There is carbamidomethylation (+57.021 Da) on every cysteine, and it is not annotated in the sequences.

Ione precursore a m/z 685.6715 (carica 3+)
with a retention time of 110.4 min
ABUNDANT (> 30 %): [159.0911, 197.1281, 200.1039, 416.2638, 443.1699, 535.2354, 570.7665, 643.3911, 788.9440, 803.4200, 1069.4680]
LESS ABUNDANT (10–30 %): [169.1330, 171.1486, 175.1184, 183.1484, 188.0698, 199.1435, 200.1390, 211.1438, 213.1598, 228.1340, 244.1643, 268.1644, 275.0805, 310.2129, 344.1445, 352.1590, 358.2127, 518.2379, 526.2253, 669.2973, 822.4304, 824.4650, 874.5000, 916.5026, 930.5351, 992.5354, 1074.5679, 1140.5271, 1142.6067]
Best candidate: VVAGTGSDMYSAICGGIGALR (confidence 0.90)
Calculated monoisotopic mass: 2053.9925 Da | From protein: Citrate synthase (prpC, Q1LN07) | Observed mass: 2053.993 Da | Order not fixed by the main ion series: A3-Y10, S11-A12, G15-I17, G18-L20
Assignments: y1 at 175.1184, y4 at 416.2638, y7 at 643.3911, y8 at 803.4200, y9 at 916.5026, y11 at 1074.5679, b2 at 199.1435, a2 at 171.1486, int. VAG at 228.1340, int. CGG at 275.0805

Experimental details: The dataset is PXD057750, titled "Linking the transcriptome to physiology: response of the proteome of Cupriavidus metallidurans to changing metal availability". The biological material was derived from Cupriavidus metallidurans CH34. Sample conditions: medium: Tris-buffered mineral salt medium with sodium gluconate. Digestion of the proteins employed trypsin. Fragmentation by HCD; spectra measured on Orbitrap Exploris 480.